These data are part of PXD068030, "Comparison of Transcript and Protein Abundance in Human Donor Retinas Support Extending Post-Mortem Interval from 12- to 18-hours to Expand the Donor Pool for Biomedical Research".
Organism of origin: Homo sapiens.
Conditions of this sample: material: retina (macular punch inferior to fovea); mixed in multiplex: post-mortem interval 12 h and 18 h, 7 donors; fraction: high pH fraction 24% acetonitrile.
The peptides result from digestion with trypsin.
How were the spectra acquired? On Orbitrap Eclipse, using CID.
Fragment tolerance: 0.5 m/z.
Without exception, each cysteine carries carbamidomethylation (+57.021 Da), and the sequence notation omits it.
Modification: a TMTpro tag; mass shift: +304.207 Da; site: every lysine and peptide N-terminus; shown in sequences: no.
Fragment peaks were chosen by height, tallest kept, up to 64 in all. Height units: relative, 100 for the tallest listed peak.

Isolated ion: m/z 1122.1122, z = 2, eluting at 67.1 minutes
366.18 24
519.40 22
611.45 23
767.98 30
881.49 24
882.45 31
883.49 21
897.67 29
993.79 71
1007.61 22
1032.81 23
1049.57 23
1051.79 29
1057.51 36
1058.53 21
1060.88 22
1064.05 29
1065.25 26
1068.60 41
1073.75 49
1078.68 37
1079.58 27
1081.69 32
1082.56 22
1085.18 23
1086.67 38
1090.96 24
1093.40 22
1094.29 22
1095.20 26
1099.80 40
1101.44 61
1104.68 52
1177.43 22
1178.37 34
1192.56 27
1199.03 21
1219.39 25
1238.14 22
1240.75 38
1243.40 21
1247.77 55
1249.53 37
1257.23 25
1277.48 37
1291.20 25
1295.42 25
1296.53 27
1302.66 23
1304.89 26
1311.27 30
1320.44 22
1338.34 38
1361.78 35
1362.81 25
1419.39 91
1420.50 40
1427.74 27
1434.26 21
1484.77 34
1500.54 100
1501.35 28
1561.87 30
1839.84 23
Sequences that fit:
#1 VN(deam)QIGSVTESIQACK | very weak, 20%
#2 VN(deam)QIGSVTESLQACK | very weak, 20%
#3 none of these | weak, 60%
What each peak is (first sequence):
366.18 24 n/a
519.40 22 b2
611.45 23 y2
767.98 30 n/a
881.49 24 n/a
882.45 31 n/a
883.49 21 n/a
897.67 29 n/a
993.79 71 n/a
1007.61 22 n/a
1032.81 23 n/a
1049.57 23 n/a
1051.79 29 n/a
1057.51 36 n/a
1058.53 21 n/a
1060.88 22 n/a
1064.05 29 n/a
1065.25 26 n/a
1068.60 41 n/a
1073.75 49 n/a
1078.68 37 n/a
1079.58 27 n/a
1081.69 32 n/a
1082.56 22 n/a
1085.18 23 n/a
1086.67 38 b8-H2O
1090.96 24 n/a
1093.40 22 n/a
1094.29 22 n/a
1095.20 26 n/a
1099.80 40 n/a
1101.44 61 n/a
1104.68 52 b8
1177.43 22 n/a
1178.37 34 n/a
1192.56 27 n/a
1199.03 21 n/a
1219.39 25 n/a
1238.14 22 n/a
1240.75 38 y8
1243.40 21 n/a
1247.77 55 n/a
1249.53 37 n/a
1257.23 25 n/a
1277.48 37 n/a
1291.20 25 n/a
1295.42 25 n/a
1296.53 27 n/a
1302.66 23 b10-H2O
1304.89 26 n/a
1311.27 30 n/a
1320.44 22 n/a
1338.34 38 n/a
1361.78 35 n/a
1362.81 25 n/a
1419.39 91 n/a
1420.50 40 n/a
1427.74 27 n/a
1434.26 21 n/a
1484.77 34 n/a
1500.54 100 n/a
1501.35 28 n/a
1561.87 30 b12
1839.84 23 y14